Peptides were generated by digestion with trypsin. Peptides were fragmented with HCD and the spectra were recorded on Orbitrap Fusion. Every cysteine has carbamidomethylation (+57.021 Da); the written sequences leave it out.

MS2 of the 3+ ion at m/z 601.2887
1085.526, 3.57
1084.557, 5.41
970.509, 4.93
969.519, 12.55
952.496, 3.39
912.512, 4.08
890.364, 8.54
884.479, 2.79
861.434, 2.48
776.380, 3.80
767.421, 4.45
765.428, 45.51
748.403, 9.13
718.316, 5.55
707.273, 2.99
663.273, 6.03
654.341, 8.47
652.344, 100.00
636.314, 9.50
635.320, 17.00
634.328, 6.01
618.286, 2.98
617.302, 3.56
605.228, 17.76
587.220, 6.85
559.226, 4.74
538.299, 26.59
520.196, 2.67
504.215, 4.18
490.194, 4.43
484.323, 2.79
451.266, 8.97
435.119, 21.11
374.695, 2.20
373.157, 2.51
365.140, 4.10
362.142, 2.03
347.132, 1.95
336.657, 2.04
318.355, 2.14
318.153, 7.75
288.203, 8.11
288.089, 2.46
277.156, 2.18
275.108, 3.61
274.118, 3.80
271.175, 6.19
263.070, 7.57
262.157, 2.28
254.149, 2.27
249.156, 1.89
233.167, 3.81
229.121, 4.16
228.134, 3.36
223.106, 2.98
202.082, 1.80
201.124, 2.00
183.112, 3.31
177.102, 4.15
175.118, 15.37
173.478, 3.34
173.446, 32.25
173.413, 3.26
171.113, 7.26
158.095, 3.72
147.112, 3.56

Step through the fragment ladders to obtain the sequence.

A neutral mass of 1800.844 Da follows from the precursor at m/z 601.2887 with charge 3+.

y fragments, read from the C-terminus, starting with one water and one proton (19.018):
y1 175.118: +156.100 = R
y2 288.203: +113.085 = L/I
y3 451.266: +163.063 = Y
y4 538.299: +87.033 = S
y5 652.344: +114.045 = N
y6 765.428: +113.084 = L/I
y7 912.512: +147.084 = F
y8 969.519: +57.007 = G
y9 1084.557: +115.038 = D
Last y ion to MH+: 717.29 = a gap, left open

Reading from the N-terminal end, the b series starts at a proton (1.007):
b2 171.113: +170.106 = tentatively A + V, or G + L/I, order unknown
b3 318.153: +147.040 = M(+15.99)
b5 490.194: +172.041 = tentatively D + G, order unknown
b6 605.228: +115.034 = D
b7 718.316: +113.088 = L/I
b9 890.364: +172.048 = tentatively D + G, order unknown

These singly charged ions give only part of the sequence: {170.106}M[+15.9949]{172.041}DLDGFLNSYLR. Each L may be isoleucine.

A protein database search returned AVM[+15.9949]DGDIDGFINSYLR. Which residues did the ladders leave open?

- AV: calculated 170.106, observed 170.106
- DG: calculated 172.048, observed 172.041
Peptide mass: 1800.835 Da (calculated).

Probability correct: 99%
Fragment annotation: 652.34 [y(5)] | 765.43 [y(6)] | 538.30 [y(4)] | 435.12 [M[+15.9949]DGD internal] | 605.23 [b(6)] | 635.32 [y(5)-NH3] | 175.12 [y(1)] | 969.52 [y(8)] | 748.40 [y(6)-NH3] | 451.27 [y(3)] | 890.36 [b(9)] | 288.20 [y(2)] | 318.15 [b(3)] | 263.07 [M[+15.9949]D internal] | 171.11 [b(2)] | 587.22 [b(6)-H2O] | 271.18 [y(2)-NH3] | 634.33 [y(5)-H2O] | 718.32 [b(7)] | 1084.56 [y(9)] | 490.19 [b(5)] | 229.12 [DI internal] | 912.51 [y(7)] | 158.10 [y(1)-NH3] | 952.50 [y(8)-NH3] | 228.13 [IN internal] | 254.15 [b(3)-CH4SO] | 277.16 [YL internal] | 362.14 [VM[+15.9949]D internal] | 201.12 [DI-CO internal] | 202.08 [NS internal]